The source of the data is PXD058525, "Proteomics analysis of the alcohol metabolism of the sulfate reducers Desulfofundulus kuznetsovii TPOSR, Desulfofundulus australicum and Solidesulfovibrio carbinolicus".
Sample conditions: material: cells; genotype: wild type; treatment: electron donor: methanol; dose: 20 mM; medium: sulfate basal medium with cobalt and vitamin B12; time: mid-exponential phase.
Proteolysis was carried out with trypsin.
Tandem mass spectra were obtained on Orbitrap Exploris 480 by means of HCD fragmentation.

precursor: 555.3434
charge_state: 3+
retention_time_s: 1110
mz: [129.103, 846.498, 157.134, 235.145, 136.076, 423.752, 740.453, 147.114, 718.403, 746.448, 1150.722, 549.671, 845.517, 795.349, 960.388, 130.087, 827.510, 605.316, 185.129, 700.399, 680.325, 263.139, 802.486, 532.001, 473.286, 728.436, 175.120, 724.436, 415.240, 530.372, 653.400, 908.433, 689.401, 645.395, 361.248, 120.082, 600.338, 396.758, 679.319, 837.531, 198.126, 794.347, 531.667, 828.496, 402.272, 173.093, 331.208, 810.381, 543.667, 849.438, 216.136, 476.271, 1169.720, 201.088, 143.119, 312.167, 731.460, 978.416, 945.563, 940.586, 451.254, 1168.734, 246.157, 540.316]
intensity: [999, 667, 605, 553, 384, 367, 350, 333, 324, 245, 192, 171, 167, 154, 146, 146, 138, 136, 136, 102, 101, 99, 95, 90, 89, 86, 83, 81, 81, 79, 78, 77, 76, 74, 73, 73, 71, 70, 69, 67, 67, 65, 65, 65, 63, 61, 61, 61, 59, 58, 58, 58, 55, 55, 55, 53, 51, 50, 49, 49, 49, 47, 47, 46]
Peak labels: {"y(1)-H2O": 129.103, "y(1)-NH3": 130.087, "y(1)": 147.114, "a(2)": 157.134, "b(2)": 185.129, "int(GGS[Dehydrated]K)": 312.167, "y(4)": 402.272, "y(5)": 530.372, "y(16)^3": 531.667, "y(16)^3 M+1": 532.001, "precursor-NH3^3": 549.671, "y(6)": 645.395, "b(8)-NH3": 689.401, "y(7)-H2O": 728.436, "y(15)^2": 740.453, "y(7)": 746.448, "b(9)-NH3": 802.486, "y(8)-H2O": 827.510, "y(8)-NH3": 828.496, "y(8)": 845.517, "y(9)-H2O": 940.586, "y(11)-H2O": 1150.722, "y(11)": 1168.734}
Top candidate: ALGGS[Dehydrated]KPLIVTDKGVVK, 35%; else ALGGSKPLIVT[Dehydrated]DKGVVK, 15%
Too few site-determining ions to place the modification firmly.